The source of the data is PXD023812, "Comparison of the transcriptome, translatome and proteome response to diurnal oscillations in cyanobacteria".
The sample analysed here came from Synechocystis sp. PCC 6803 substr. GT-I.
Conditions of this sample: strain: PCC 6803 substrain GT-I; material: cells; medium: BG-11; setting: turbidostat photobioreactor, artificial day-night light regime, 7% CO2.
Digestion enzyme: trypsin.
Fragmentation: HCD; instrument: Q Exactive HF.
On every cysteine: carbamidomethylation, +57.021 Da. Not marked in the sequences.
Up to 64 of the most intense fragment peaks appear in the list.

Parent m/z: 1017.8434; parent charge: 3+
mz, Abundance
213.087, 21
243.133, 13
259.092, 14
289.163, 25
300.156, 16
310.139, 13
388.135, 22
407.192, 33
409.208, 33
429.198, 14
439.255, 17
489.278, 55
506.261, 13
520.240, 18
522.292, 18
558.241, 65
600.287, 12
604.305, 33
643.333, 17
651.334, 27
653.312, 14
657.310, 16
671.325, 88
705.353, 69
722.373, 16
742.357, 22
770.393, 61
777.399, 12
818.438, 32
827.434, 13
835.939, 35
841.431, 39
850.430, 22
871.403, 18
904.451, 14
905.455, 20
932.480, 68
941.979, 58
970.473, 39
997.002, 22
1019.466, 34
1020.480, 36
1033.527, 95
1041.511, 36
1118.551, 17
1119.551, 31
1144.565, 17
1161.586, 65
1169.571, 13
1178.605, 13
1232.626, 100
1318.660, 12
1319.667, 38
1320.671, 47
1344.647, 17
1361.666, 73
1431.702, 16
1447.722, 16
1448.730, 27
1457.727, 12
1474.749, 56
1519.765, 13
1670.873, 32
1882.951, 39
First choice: AVEEEIVAEAQPDPVLEAQTNLTDSINR, 0.99
Theoretical neutral mass: 3050.5044 Da; Error: +1.3 ppm; Share of listed intensity explained: 74%; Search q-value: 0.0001; Protein: Large-conductance mechanosensitive channel (mscL, P73553); Location: 105-132; Order not shown by the fragments: A1-E3, P12-D13, P14-V15, S25-I26, N27-R28
Labelled peaks: int. PD at 213.087; int. EI at 243.133; int. EE at 259.092; y2+ at 289.163; b3+ at 300.156; int. PDP at 310.139; int. EEE at 388.135; int. PDPV at 409.208; b4+ at 429.198; int. PVLE at 439.255; y4+ at 489.278; int. PDPVL at 522.292; b5+ at 558.241; y5+ at 604.305; a6+ at 643.333; int. PDPVLE at 651.334; b6-H2O+ at 653.312; b6+ at 671.325; y6+ at 705.353; b7+ at 770.393; y7+ at 818.438; y15-NH3++ at 827.434; y15++ at 835.939; b8+ at 841.431; y8+ at 932.480; y17++ at 941.979; b9+ at 970.473; y18-H2O++ at 997.002; y9+ at 1033.527; b10+ at 1041.511; y10-NH3+ at 1144.565; y10+ at 1161.586; b11+ at 1169.571; y11+ at 1232.626; y12-NH3+ at 1344.647; y12+ at 1361.666; y13-NH3+ at 1457.727; y13+ at 1474.749; y15+ at 1670.873; y17+ at 1882.951